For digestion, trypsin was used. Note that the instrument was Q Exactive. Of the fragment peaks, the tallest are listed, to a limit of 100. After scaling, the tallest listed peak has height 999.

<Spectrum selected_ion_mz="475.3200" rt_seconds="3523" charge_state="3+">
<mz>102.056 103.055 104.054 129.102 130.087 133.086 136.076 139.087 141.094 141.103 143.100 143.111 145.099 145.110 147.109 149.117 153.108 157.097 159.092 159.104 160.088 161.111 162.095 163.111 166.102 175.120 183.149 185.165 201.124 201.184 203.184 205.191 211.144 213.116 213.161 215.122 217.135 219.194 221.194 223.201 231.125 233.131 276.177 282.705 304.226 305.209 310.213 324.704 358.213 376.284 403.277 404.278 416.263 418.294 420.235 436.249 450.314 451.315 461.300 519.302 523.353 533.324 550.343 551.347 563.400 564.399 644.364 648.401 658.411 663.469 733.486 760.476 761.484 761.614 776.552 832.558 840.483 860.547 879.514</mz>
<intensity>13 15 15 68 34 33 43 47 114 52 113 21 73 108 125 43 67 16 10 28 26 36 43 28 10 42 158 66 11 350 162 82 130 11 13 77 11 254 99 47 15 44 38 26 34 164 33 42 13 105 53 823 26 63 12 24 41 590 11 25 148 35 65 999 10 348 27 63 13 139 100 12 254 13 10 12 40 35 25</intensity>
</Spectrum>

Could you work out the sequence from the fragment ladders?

Precursor neutral mass is 1422.938 Da (m/z 475.3200, charge state 3+).

y fragments, read from the C-terminus, starting with one water and one proton (19.018):
y1 451.315: +432.297 = K(+304.21)
y2 564.399: +113.084 = L/I
y3 663.469: +99.070 = V
y4 776.552: +113.083 = L/I
What is left from the last y ion to MH+: 647.39 = an unresolved gap

From a start of one proton (1.007), the b ions read from the N-terminal end:
b1 404.278: +403.271 = V with the terminal +304.21
b2 551.347: +147.069 = F
b3 648.401: +97.054 = P
b4 761.484: +113.083 = L/I
b5 860.547: +99.063 = V
From the end of the b ladder to the whole peptide (MH+, less water): 545.39 = a gap, perhaps K(+304.21) + L/I

The match is (itraq8)-VFPLVIK(itraq8) (calculated mass 1422.942 Da). These steps cannot tell L from I.

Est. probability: 99%
Labelled peaks: internal PL-28 = 183.149, internal PL = 211.144, y2^2 = 282.705, whole tag = 305.209, internal PLV = 310.213, internal FPL = 358.213, a1 = 376.284, b1 = 404.278, y1 = 451.315, a2 = 523.353, b2 = 551.347, y2 = 564.399, b3 = 648.401, y3 = 663.469, a4 = 733.486, b4 = 761.484, y4 = 776.552, a5 = 832.558, b5 = 860.547